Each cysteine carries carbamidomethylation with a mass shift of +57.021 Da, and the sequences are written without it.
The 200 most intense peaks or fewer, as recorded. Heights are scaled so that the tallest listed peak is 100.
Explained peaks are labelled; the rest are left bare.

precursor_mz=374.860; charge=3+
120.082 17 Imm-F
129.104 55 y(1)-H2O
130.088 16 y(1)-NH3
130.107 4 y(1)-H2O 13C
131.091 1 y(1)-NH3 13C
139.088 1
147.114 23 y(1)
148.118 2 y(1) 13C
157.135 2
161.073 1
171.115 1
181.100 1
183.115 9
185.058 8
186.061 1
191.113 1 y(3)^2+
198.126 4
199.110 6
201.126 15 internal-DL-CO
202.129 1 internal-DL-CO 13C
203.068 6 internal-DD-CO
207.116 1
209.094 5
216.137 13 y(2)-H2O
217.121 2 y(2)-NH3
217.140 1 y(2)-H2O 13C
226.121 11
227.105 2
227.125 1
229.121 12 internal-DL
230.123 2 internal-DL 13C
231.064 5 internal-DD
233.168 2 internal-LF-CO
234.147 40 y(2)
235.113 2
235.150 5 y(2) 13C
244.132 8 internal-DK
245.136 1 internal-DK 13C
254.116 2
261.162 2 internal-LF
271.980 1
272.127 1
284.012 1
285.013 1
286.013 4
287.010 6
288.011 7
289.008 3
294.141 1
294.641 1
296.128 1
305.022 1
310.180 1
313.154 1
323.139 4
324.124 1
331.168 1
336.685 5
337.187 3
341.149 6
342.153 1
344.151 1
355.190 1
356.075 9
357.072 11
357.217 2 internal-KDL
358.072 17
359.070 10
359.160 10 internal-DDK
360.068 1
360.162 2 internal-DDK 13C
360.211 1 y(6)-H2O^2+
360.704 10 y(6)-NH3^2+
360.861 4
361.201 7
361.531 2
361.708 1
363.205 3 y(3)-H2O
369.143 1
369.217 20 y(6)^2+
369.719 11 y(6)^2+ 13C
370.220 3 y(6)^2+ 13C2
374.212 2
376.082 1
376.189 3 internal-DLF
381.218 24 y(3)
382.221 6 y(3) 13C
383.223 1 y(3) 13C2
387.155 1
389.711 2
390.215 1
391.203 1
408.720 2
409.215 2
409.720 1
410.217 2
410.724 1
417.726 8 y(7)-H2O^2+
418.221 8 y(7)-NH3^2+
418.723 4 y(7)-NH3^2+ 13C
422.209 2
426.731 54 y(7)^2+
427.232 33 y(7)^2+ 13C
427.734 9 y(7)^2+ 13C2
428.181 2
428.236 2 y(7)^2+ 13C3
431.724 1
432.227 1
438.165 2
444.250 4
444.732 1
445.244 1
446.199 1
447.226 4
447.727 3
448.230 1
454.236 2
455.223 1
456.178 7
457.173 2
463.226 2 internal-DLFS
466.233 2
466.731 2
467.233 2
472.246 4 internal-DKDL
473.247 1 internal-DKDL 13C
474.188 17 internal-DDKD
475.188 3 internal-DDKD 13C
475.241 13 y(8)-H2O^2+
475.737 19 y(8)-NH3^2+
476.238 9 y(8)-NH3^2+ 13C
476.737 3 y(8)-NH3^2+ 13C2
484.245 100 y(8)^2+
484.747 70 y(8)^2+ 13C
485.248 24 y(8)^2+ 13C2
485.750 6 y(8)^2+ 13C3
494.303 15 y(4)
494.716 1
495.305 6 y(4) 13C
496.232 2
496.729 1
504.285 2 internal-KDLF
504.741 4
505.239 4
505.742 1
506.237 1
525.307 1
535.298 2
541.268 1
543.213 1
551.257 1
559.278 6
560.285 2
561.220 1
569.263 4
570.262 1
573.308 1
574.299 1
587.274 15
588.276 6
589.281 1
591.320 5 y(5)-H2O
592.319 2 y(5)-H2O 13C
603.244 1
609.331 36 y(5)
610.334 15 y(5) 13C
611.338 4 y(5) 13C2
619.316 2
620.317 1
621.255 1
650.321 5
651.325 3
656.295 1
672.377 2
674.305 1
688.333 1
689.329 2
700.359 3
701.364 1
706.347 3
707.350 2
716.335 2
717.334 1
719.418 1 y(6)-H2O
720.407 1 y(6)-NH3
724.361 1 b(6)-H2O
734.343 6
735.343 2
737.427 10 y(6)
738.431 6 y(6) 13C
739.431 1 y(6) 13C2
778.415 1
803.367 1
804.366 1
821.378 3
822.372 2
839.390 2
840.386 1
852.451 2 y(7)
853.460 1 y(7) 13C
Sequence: (ac)-LDDKDLFSK
Estimated probability: 0.90
Could also be: none found
Chemical formula: C50H79N11O18
Calculated monoisotopic mass: 1121.5605 Da
Explained intensity: 71%
Bond coverage: 8 of 8
Protein's organism: Homo sapiens
Observed mass: 1121.558 Da
Stretches of unproven order: none

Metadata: The sample was obtained from Homo sapiens. Digest: trypsin. The peptide ions were fragmented by HCD.